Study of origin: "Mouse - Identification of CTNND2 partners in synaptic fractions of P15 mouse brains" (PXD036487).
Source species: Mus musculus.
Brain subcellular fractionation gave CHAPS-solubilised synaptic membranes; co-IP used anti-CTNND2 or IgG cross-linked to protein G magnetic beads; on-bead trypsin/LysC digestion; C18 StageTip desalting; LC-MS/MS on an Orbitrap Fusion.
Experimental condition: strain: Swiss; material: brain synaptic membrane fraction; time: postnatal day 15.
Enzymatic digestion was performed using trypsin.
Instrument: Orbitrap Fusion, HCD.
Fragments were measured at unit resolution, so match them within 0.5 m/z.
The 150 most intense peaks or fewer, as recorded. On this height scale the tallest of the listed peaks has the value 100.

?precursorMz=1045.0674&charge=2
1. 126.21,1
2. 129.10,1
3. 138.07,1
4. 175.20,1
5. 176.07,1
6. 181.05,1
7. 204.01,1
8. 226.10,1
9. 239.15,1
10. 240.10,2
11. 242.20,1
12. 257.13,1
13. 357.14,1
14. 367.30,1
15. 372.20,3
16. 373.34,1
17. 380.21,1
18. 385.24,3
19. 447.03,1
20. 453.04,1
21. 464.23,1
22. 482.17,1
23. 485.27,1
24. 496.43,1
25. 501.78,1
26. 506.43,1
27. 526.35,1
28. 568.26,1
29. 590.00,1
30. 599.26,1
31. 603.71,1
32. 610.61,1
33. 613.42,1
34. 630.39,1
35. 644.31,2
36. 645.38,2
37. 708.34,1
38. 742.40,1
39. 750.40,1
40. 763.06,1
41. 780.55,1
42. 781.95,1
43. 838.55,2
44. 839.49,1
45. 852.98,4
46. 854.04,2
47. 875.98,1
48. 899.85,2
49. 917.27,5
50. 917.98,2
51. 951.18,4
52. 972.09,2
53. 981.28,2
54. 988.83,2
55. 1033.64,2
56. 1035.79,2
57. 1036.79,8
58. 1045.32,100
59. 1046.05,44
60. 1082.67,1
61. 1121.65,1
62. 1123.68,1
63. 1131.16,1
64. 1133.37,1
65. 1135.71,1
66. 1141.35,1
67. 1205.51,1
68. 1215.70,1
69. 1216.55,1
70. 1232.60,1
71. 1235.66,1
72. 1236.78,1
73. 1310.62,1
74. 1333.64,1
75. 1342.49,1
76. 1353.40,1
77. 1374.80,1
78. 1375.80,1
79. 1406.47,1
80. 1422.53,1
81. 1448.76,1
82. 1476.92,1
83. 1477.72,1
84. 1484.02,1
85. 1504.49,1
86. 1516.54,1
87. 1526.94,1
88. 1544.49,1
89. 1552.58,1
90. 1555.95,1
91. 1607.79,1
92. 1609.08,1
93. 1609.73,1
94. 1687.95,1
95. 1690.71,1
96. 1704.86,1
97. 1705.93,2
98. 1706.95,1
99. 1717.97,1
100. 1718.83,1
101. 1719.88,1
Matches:
  KQKPPEAEVQPEDGALPKK (99%)
Chemical formula: C92H153N25O30
Calculated mass: 2088.1215 Da
Share of listed intensity explained: 15%
Bond coverage: 12 of 18
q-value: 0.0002
Annotation: y3 +PKK at 372.20, y4 +L at 485.27, y6 +GA at 613.42, y10 at 1082.67, y12 +EV at 1310.62, y15 +PEA at 1607.79, y16 +P at 1704.86, y16++ at 852.98, y17++ +K at 917.27, y18++ +Q at 981.28, b2 +KQ at 257.13, b3 +K at 385.24, b4 +P at 482.17, b6 +PE at 708.34, b10 at 1135.71, b11 +P at 1232.60, b13 +ED at 1476.92, b16 +GAL at 1717.97, y1-H2O at 129.10, y16-NH3 at 1687.95, b2-H2O at 239.15, b2-NH3 at 240.10, b3-H2O at 367.30, b4-H2O at 464.23, b11-NH3 at 1215.70, a3 at 357.14, a13 at 1448.76, y3 13C at 373.34, b16 13C at 1718.83